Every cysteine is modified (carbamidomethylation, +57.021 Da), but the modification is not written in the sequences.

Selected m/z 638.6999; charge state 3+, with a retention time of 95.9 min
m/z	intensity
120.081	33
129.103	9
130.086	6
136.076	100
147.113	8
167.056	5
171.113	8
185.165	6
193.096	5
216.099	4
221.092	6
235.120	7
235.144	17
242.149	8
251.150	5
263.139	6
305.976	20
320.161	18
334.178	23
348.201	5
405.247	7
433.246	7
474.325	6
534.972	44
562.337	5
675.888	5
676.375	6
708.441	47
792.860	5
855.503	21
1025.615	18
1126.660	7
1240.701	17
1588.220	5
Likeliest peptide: IGYVIQNTGLFPHLTIK
Conf.: 99%
Molecular formula: C91H144N22O23
Theoretical neutral mass: 1913.0775 Da
Matched intensity: 83%
Bond coverage: 10 of 16
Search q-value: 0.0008
Protein match: Quaternary amine transport ATP-binding protein (opuCA, Q18A90)
Residues: 77-93
Measured neutral mass: 1913.078 Da
Identified fragments: imm Y = 136.076, y_6 = 708.441, imm F = 120.081, b_3 = 334.178, y_7 = 855.503, y_9 = 1025.615, int(GYV) = 320.161, y_11 = 1240.701, int(YV-CO) = 235.144, y_1-H2O = 129.103, int(IQ) = 242.149, b_2 = 171.113, y_1 = 147.113, a_4 = 405.247, b_4 = 433.246, int(PH) = 235.120, y_10 = 1126.660, y_12-NH3^2 = 676.375, y_4 = 474.325, int(GY) = 221.092, int(YV) = 263.139, y_1-NH3 = 130.086, int(GY-CO) = 193.096, y_12-H2O^2 = 675.888, int(PHL) = 348.201, int(HL) = 251.150, int(PHLTI) = 562.337, int(NT) = 216.099

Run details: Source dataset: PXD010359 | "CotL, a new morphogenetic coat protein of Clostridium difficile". Taxonomy: Clostridioides difficile 630. The sample: strain: 630; material: spores; extract: total spore proteins, urea 8 M. Proteolysis: trypsin. The instrument in this experiment was Q Exactive HF; ions were fragmented by HCD.